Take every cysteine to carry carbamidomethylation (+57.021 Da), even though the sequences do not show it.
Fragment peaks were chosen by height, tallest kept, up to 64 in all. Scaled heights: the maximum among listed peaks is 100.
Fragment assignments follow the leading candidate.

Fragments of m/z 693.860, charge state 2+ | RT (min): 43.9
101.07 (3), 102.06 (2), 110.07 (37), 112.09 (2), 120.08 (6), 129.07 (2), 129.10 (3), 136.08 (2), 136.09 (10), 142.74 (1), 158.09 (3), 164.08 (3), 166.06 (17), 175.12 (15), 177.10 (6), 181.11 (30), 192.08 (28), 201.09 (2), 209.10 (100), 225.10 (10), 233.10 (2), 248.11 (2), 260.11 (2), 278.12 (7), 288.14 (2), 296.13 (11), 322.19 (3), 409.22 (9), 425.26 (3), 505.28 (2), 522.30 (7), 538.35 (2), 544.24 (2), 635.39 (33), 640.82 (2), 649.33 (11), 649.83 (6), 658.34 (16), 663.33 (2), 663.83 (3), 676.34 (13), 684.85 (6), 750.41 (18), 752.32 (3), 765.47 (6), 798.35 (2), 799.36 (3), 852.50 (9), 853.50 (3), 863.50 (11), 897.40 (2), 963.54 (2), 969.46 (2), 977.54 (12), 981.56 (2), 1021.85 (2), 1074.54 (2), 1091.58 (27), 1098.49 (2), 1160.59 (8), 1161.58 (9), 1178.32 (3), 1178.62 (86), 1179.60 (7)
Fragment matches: 175.12 y1+ +R; 322.19 y2+ +F; 409.22 y3+ +S; 522.30 y4+ +I; 635.39 y5+ +I; 750.41 y6+ +D; 863.50 y7+ +I; 977.54 y8+ +N; 1091.58 y9+ +N; 1178.62 y10+ +S; 658.34 y11++ +H; 209.10 b2+ +AH; 296.13 b3+ +S; 158.09 y1-NH3+; 505.28 y4-NH3+; 1160.59 y10-H2O+; 1161.58 y10-NH3+; 649.33 y11-H2O++; 649.83 y11-NH3++; 278.12 b3-H2O+; 181.11 a2+; 684.85 parent-H2O++; 225.10 internal HS; 110.07 imm. H; 112.09 imm. R-NH3; 120.08 imm. F
Proposed peptide: AHSNNIDIISFR
Probability correct: 99%
Other possibilities: none found
Modified residues: none
Chemical formula: C60H95N19O19
Intensity explained: 75%
Cleavages seen: 11 of 11
Protein match: Alanine--glyoxylate aminotransferase 2, mitochondrial (AGXT2, Q9BYV1)
Position in protein: 183-194
Organism: Homo sapiens
Stretches of unproven order: none
Probable co-eluting peptide: GFGVDHGQVAEQSAGVLHLR, charge 3, m/z 693.02; its peaks: 425.26 y3+; 765.47 y7+; 798.35 b8+; 852.50 y8+

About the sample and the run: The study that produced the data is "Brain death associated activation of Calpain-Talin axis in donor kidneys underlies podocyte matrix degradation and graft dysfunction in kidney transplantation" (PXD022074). Sample from Homo sapiens. Conditions of this sample: run type: fraction series; material: kidney cortex biopsy, pooled; fraction: gel slice 14. The protease used was trypsin. Spectrometer: Q Exactive HF.